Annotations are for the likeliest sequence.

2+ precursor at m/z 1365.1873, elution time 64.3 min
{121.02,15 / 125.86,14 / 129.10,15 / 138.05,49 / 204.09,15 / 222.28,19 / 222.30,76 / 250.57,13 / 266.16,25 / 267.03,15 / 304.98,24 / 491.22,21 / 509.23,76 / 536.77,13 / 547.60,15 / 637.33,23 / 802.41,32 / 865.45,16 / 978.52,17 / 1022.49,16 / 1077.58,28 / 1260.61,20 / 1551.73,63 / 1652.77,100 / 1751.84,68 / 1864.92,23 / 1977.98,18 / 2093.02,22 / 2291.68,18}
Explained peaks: y9 (802.41) | y13 (1260.61) | y16 +GAY (1551.73) | y17 +T (1652.77) | y18 +V (1751.84) | y19 +L (1864.92) | y20 +L (1977.98) | y21 +D (2093.02) | b4 (509.23) | b5 +K (637.33) | b7 +DL (865.45) | b8 +L (978.52) | b9 +V (1077.58) | b4-18 (491.22) | int. HK (266.16)
Candidate peptides:
#1 EEIHKDLLVTGAYEITDQSGGAGGLR, 0.90
Modified residues: none; Theoretical neutral mass: 2728.3668 Da; Intensity explained: 63%; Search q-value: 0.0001; Neutral mass: 2728.360 Da; Order not fixed by the main ion series: E1-H4, G11-Y13, E14-D17, Q18-R26

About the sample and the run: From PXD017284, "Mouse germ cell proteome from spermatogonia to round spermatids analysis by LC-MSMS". Species sampled: Mus musculus. The sample: material: male germ cells; fraction: fraction 2. The digest was prepared with trypsin. For these measurements the instrument was Q Exactive HF and fragmentation was done by HCD.